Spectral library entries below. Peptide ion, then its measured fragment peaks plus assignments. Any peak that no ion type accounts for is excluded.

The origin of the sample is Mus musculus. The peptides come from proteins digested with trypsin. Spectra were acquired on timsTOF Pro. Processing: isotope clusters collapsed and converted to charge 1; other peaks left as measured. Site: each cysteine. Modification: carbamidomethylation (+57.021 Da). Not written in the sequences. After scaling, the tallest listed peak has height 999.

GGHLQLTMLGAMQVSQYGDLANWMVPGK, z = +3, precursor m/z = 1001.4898
301.184|849 = y3
400.252|259 = y4
531.292|137 = y5
707.381|85 = b7
831.411|266 = y7
838.422|79 = b8
902.452|254 = y8
951.503|234 = b9
1008.525|185 = b10
1015.534|102 = y9
1079.560|572 = b11
1187.585|388 = y11
1210.603|98 = b12
1338.658|335 = b13
1350.649|72 = y12
1437.728|446 = b14
1478.710|94 = y13
1506.752|85 = b15-H2O
1524.767|152 = b15
1565.740|145 = y14
1634.807|101 = b16-H2O
1652.817|104 = b16
1815.884|273 = b17
2101.014|93 = b20
2172.049|148 = b21
2286.094|194 = b22
2444.177|87 = a23
2455.159|106 = b23-NH3
2472.174|359 = b23
2586.202|146 = b24-NH3
2603.215|383 = b24
2674.300|111 = a25
2685.262|302 = b25-NH3
2702.285|999 = b25
3002.440|96 = precursor
Estimated probability: 99%

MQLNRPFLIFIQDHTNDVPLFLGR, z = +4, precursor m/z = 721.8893
492.292|214 = y4
605.376|210 = y5
692.358|81 = y12 2+
702.431|999 = y6
756.388|61 = y13 2+
801.500|202 = y7
972.545|109 = a8
1000.537|136 = b8
1030.568|160 = y9
1113.624|113 = b9
1131.621|161 = y10
1268.675|138 = y11
1493.747|76 = y13-H2O
1624.848|167 = y14
2084.050|326 = b17
2183.124|205 = b18
2512.377|126 = y21
2607.419|290 = y22-H2O
2625.442|747 = y22
2736.479|341 = y23-NH3
2753.498|471 = y23
Estimated probability: 99%